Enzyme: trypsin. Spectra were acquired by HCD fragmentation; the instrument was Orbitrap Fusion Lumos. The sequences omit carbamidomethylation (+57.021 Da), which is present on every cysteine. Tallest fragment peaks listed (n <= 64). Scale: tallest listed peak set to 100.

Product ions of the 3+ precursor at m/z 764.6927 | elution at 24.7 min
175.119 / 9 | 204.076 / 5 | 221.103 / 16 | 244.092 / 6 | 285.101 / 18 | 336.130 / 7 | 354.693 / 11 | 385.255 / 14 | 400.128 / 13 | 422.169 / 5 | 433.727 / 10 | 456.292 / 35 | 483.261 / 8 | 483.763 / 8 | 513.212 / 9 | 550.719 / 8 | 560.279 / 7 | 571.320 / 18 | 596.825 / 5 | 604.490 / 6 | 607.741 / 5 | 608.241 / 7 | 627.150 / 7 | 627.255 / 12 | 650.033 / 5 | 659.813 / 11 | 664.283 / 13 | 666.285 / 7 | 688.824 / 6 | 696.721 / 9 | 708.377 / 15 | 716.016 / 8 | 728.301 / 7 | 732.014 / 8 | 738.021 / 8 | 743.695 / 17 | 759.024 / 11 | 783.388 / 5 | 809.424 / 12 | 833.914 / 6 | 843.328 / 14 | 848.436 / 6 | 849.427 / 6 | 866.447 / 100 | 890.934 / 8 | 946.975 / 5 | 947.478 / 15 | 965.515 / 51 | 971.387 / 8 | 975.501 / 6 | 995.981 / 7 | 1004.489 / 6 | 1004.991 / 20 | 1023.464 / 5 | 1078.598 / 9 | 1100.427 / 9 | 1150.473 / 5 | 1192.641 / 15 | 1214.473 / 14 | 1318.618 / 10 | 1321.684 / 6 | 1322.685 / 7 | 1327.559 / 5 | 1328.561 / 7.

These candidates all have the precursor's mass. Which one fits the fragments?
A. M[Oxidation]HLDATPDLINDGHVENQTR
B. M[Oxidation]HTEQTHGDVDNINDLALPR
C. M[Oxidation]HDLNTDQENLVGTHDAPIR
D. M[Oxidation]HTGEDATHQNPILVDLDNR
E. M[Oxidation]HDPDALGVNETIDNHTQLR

Pick C, M[Oxidation]HDLNTDQENLVGTHDAPIR.

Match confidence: 99%
Peak labels:
y1	175.119
b2-CH4SO	221.103
DQ internal	244.092
b2	285.101
b3-CH4SO	336.130
y6 2+	354.693
y3	385.255
b3	400.128
b7 2+	422.169
y8 2+	433.727
y4	456.292
y9 2+	483.261
y9 2+ M+1	483.763
b4	513.212
b9 2+	550.719
y5	571.320
y11 2+	596.825
b10 2+	607.741
b10 2+ M+1	608.241
b5	627.255
b11 2+	664.283
y6	708.377
b6	728.301
p-NH3 3+	759.024
y7	809.424
b7	843.328
y8-H2O	848.436
y8-NH3	849.427
y8	866.447
y17 2+	946.975
y9	965.515
b8	971.387
y18-NH3 2+	995.981
y18 2+	1004.489
y10	1078.598
b9	1100.427
b10-CH4SO	1150.473
y11	1192.641
b10	1214.473
y12	1321.684
y12 M+1	1322.685
b11	1327.559
b11 M+1	1328.561